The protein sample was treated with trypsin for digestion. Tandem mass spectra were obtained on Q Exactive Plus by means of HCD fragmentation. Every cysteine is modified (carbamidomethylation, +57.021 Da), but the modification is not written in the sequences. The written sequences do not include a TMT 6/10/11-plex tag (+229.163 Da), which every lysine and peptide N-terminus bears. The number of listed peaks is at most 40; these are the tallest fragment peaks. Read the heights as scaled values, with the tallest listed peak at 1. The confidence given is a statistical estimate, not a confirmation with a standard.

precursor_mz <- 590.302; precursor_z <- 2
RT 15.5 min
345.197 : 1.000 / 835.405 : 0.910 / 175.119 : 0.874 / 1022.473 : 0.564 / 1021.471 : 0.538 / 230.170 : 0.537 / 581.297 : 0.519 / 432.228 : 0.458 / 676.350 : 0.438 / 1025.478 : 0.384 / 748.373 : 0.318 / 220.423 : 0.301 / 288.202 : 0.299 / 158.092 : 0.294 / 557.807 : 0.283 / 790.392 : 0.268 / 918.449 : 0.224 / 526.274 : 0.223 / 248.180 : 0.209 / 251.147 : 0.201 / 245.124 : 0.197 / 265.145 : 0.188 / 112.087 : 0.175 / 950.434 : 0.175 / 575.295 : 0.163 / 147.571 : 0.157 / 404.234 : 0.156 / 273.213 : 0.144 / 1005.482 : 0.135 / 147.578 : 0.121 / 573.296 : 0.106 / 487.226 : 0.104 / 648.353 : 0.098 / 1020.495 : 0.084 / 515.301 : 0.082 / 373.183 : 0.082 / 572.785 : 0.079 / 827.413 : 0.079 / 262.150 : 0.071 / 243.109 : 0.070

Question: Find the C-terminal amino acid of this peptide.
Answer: R (arginine).

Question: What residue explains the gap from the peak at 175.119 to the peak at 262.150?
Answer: It works out to 87.031, which fits serine (S) (residue mass 87.032).

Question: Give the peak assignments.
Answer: 175.119 y1+ +R, 262.150 y2+ +S, 748.373 y6+, 835.405 y7+ +S, 345.197 b1+ +D, 432.228 b2+ +S, 676.350 b4+ +PF, 790.392 b5+ +N, 918.449 b6+ +Q, 1005.482 b7+ +S, 158.092 y1-NH3+, 245.124 y2-NH3+, 373.183 y3-NH3+, 487.226 y4-NH3+, 404.234 a2+, 648.353 a4+, 581.297 precursor-H2O++, 243.109 internal NQ, 112.087 immonium R-NH3, 230.170 whole tag

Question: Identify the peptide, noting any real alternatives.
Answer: DSPFNQSR
Chance of being right: 99%

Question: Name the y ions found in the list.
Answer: y1, y2, y6 and y7.